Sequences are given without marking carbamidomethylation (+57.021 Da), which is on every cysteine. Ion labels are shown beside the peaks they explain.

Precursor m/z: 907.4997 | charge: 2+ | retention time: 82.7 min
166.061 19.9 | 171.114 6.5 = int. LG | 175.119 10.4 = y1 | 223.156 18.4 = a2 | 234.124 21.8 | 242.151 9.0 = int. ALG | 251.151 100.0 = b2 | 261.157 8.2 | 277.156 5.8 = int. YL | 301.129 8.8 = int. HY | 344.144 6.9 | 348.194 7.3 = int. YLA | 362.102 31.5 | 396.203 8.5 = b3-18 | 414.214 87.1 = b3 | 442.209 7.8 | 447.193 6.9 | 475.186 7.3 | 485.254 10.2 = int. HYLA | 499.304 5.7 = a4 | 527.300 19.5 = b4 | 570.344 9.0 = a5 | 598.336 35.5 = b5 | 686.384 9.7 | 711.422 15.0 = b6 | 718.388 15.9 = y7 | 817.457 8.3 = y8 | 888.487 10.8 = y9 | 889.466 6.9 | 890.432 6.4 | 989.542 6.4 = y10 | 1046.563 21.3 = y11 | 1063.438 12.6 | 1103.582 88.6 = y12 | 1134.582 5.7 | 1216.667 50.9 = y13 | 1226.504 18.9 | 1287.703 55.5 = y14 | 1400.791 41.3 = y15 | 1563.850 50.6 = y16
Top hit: LHYLALGGTAVGTGLNTR (confidence 99%)
Formula: C80H132N24O24
Bonds covered: 11 of 17
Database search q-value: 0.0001

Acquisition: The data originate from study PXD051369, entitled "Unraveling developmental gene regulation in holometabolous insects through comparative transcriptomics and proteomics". Source species: Bombyx mori. Conditions of this sample: material: whole animal; time: egg, freshly laid (white); stage: egg. The digesting enzyme was trypsin. The instrument in this experiment was Orbitrap Exploris 480; ions were fragmented by HCD.